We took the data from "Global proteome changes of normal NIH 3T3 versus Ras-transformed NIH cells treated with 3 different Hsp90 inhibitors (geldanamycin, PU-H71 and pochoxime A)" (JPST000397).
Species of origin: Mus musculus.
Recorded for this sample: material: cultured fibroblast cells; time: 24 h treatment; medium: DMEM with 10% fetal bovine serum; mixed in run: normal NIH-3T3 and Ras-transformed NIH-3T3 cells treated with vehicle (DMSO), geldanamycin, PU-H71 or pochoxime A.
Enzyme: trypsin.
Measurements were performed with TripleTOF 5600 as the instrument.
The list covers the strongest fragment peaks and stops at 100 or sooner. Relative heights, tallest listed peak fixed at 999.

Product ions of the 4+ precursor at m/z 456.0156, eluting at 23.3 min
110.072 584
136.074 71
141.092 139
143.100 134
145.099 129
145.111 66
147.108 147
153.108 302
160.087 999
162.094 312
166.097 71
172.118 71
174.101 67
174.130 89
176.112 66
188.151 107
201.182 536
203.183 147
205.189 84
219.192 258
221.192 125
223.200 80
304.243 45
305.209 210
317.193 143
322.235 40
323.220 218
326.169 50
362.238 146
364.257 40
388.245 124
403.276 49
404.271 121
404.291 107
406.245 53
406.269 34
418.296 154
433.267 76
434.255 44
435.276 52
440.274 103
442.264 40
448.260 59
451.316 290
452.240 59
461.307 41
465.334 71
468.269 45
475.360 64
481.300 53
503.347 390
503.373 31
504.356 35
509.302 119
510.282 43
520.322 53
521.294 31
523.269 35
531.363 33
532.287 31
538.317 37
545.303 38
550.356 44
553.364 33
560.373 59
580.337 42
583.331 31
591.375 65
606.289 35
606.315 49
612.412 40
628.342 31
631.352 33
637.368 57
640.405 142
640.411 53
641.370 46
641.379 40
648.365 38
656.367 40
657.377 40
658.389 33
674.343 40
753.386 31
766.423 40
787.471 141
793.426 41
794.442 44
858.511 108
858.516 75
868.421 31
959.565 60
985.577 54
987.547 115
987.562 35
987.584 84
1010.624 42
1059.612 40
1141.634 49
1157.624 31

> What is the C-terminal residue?
Lysine, K.

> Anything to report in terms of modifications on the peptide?
Yes. Modification list: an iTRAQ 8-plex tag on the N-terminus and an iTRAQ 8-plex tag on K12.

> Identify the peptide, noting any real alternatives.
[iTRAQ8plex]-VVHFAEPGAGTK[iTRAQ8plex]
Posterior probability: 99%

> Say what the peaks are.
110.072: imm H, 451.316: y_1, 475.360: a_2, 503.347: b_2, 591.375: y_3-H2O, 612.412: a_3, 640.411: b_3, 787.471: b_4, 858.516: b_5, 959.565: a_6, 987.562: b_6, 1141.634: b_8

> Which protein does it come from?
Unconventional myosin-XVIIIa (Myo18a, Q9JMH9), residues 253 to 264.

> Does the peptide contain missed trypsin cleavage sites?
No missed cleavages.

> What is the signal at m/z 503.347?
m/z 503.347 is identified as b_2, representing the first 2 residues (VV), charge 1+.

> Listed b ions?
b2, b3, b4, b5, b6 and b8.